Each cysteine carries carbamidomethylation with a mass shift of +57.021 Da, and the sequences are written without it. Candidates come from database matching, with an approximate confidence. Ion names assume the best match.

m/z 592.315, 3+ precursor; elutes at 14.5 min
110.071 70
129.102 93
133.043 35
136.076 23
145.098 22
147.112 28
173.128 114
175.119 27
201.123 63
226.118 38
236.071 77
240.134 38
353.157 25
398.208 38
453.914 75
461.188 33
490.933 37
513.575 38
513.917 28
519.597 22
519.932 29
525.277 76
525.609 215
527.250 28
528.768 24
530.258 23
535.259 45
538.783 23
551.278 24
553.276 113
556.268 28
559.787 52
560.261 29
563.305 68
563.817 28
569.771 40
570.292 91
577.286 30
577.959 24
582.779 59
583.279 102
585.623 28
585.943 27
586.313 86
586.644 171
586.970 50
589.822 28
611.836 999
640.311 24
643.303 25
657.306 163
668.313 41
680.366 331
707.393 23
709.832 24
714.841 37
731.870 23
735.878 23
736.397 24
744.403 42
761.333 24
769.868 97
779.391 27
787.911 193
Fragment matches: 175.119 is y1 +R, 563.305 is y10(2+), 611.836 is y11(2+) +P, 680.366 is y12(2+) +H, 744.403 is y13(2+) +Q, 787.911 is y14(2+) +S, 525.609 is y14(3+), 201.123 is b2 +SL, 553.276 is b5 +SQH, 707.393 is y6-17, 735.878 is y13-17(2+), 779.391 is y14-17(2+), 398.208 is b4-18, 535.259 is b5-18, 173.128 is a2, 525.277 is a5, 586.313 is precursor-18(3+), 586.644 is precursor-17(3+), 226.118 is PQ internal, 353.157 is SQH internal, 110.071 is imm H
Putative IDs:
  SLSQHPATQTPRPQAR (confidence 90%)
Theoretical neutral mass: 1773.9234 Da | Bond coverage: 6 of 15 | Measured neutral mass: 1773.923 Da | Residues the ladder does not order: S1-L2, A7-A15

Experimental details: Sample conditions: run type: standard. The spectra were recorded with HCD fragmentation. The peptides are synthetic standards.